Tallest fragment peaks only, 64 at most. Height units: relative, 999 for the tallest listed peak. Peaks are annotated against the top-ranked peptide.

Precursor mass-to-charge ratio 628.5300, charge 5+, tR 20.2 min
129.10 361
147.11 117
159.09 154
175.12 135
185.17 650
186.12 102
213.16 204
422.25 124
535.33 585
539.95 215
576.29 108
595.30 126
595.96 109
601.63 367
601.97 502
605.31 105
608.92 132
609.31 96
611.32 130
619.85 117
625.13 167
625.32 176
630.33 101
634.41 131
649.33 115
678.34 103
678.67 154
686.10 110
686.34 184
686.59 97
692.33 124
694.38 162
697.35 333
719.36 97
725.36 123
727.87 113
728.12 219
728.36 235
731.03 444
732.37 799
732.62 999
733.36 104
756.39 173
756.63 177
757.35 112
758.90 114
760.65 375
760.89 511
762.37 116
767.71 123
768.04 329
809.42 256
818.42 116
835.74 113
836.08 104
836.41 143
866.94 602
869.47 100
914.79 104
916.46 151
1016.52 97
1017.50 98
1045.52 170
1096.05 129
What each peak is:
- 175.12: y1 +R
- 818.42: y6
- 630.33: y10^2+
- 694.38: y11^2+ +K
- 758.90: y12^2+ +E
- 809.42: y13^2+ +T
- 539.95: y13^3+
- 866.94: y14^2+ +D
- 916.46: y15^2+ +V
- 611.32: y15^3+
- 649.33: y16^3+ +N
- 678.34: y17^3+ +S
- 1045.52: y18^2+ +G
- 697.35: y18^3+
- 1096.05: y19^2+ +T
- 731.03: y19^3+
- 835.74: y21^3+ +WQ
- 213.16: b2 +VL
- 634.41: b6
- 185.17: a2
- 625.13: parent-NH3^5+
- 422.25: internal GKHV
- 159.09: W immonium
- 625.32: parent-NH3^5+ iso1
- 678.67: y17^3+ iso1
Top hit: VLGKHVWQTGSNVDTEKGRLDITHYER
Est. probability: 99%
PTMs: none
Calculated monoisotopic mass: 3137.6006 Da
Explained intensity: 37%
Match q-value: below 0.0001
From protein: Alanine--tRNA ligase (alaS, P61710)
Location: 609-635
Species: Methanococcus maripaludis
Order not shown by the fragments: V1-L2, G3-V6, W7-Q8, G18-D21, I22-E26

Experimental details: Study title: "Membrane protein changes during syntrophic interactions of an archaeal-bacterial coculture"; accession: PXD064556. Species in the dataset: Nitratidesulfovibrio vulgaris str. Hildenborough and Methanococcus maripaludis S2. Sample conditions: treatment: monoculture; material: whole cells; medium: CCMA medium, anaerobic, 37 °C; time: stationary phase. The enzyme used for digestion was trypsin. The measurements used Orbitrap Exploris 480 as the mass spectrometer and HCD for fragmentation.